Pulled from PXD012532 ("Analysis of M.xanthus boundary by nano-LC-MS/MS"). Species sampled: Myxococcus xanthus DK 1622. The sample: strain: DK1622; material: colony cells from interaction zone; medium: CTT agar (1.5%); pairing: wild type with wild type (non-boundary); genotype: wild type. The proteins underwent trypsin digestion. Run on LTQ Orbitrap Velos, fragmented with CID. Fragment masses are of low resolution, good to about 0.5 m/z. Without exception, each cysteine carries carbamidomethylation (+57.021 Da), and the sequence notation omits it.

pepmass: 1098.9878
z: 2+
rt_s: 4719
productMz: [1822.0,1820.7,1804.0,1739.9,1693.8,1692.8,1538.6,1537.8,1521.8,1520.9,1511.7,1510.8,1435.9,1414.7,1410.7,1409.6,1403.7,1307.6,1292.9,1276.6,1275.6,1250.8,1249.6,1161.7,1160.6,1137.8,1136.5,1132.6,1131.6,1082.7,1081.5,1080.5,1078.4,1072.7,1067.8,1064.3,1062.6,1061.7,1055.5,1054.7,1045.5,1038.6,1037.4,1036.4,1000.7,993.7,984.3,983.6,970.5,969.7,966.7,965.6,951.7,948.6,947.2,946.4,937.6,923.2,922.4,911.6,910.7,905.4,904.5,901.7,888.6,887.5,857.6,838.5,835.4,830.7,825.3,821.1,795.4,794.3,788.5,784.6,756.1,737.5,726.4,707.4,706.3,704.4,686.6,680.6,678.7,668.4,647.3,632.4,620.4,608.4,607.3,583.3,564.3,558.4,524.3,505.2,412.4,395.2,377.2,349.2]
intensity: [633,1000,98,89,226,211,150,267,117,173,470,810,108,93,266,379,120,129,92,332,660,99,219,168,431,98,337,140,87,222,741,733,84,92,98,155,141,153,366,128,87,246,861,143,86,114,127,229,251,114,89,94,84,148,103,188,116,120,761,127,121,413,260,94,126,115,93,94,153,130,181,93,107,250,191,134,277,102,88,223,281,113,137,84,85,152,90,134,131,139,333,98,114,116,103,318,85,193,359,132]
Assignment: [-17.0265]-QGHAPWQCLVDQSSDSSVGR
Est. probability: 99%
PTMs: cyclisation to pyroglutamate on the N-terminus; Formula: C91H137N29O33S; Calculated monoisotopic mass: 2195.9654 Da; Backbone bonds with an ion: 10 of 19; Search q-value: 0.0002; Precursor neutral mass: 2195.961 Da
Fragment matches: a4 349.2, b4 377.2, y5 505.2, y6 620.4, y8 794.3, y8 13C 795.4, y9-NH3 905.4, y9 922.4, y9 13C 923.2, y17(2+) 946.4, y10 1037.4, y10 13C 1038.6, a10 1132.6, y11 1136.5, b10 1160.6, b10 13C 1161.7, y12 1249.6, y12 13C 1250.8, b11 1275.6, b11 13C 1276.6, b12 1403.7, y13 1409.6, y13 13C 1410.7, y16 1820.7